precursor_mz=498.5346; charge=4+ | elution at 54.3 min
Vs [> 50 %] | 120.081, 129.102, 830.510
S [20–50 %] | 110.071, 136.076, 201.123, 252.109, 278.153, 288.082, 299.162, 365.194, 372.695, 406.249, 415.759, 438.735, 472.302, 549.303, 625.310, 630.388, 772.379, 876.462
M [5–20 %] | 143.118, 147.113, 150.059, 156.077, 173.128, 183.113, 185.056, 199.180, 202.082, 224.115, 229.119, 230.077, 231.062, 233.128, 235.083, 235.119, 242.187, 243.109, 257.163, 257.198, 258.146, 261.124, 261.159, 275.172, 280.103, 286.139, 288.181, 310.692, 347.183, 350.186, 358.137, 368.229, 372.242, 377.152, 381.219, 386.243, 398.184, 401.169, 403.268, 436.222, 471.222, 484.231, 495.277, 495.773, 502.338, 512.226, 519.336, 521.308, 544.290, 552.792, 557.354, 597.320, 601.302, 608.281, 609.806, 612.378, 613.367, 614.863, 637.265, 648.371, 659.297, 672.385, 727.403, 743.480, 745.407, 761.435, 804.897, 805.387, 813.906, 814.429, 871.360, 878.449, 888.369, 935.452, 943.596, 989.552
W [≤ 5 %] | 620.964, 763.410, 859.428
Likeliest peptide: GSKIYVDDGLISLQVKQK
Estimated probability: 0.99
Elemental formula: C89H151N23O28 | Share of listed intensity explained: 33% | Cleavages seen: 14 of 17 | Protein match: Pyruvate kinase PKM (PKM, P14618) | Neutral mass: 1990.109 Da | Order not shown by the fragments: G1-I4
Fragment annotation: y1-18 129.10; imm. Y 136.08; y1 147.11; y2-18 257.16; y2-17 258.15; y2 275.17; internal-DGL 286.14; internal-DDG 288.08; b4-18 368.23; y6(2+) 372.24; b4 386.24; internal-DDGL 401.17; y3 403.27; y7(2+) 415.76; y8(2+) 472.30; y4 502.34; a5 521.31; b5 549.30; y10(2+) 557.35; y5-17 613.37; y11(2+) 614.86; y5 630.39; b6 648.37; y12(2+) 672.39; y6 743.48; b14(2+) 745.41; b7 763.41; y7 830.51; b9 935.45; y8 943.60
Probably co-isolated: LNHPYFNDLDNQIKKM, charge 4, m/z 498.25; its peaks: y1 150.06; y2 278.15; b3 365.19; y3 406.25; y4 519.34; b5 625.31; y6 761.44; b6 772.38; y7 876.46; y8 989.55

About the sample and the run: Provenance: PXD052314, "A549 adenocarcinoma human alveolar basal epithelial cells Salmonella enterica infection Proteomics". The study covers Escherichia coli and Homo sapiens. The sample: strain: A549; material: cells. No protease was added before measurement. Peptides were fragmented with HCD and the spectra were recorded on Orbitrap Exploris 480.